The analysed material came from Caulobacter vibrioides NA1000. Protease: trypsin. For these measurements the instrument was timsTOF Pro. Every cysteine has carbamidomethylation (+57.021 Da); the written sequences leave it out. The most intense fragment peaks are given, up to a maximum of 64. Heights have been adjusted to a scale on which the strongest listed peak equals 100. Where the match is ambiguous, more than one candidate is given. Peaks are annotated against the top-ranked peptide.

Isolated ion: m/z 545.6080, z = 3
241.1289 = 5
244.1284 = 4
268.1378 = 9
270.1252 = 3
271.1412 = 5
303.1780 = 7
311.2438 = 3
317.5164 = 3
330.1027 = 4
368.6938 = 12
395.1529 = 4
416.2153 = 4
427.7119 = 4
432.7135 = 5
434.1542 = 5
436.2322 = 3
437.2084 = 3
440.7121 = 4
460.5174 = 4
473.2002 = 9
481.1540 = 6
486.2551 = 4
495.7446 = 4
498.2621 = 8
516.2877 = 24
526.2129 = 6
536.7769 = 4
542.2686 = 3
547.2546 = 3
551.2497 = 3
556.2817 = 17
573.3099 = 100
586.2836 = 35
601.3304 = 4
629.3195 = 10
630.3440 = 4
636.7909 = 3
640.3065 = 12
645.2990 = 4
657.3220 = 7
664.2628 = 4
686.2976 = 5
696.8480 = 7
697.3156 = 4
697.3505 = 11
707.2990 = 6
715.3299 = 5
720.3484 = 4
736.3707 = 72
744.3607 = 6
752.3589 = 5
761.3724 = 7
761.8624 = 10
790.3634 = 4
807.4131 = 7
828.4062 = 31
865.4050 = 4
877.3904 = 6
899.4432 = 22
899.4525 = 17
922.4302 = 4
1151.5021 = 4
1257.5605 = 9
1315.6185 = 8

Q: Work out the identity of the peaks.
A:
y2+ +QR	303.1780
y4+ +NV	516.2877
y5+ +G	573.3099
y6+ +Y	736.3707
y6++	368.6938
y7+ +A	807.4131
y8+ +D	922.4302
y10+ +DN	1151.5021
y11++ +K	640.3065
y12++ +I	696.8480
y13++ +E	761.3724
b7+	828.4062
b8+ +A	899.4432
y5-NH3+	556.2817
y13-H2O++	752.3589
b12-NH3+	1315.6185
KD internal	244.1284
GNV internal	271.1412
KDND internal	473.2002
EIKD internal	486.2551
y12++ M+1	697.3505

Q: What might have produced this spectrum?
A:
- LEIKDNDAYGNVQR 0.99

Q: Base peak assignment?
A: m/z 573.3099: y5+, the last 5 residues (GNVQR), charge 1+.

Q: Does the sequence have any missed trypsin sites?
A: 1, C-terminal to K4.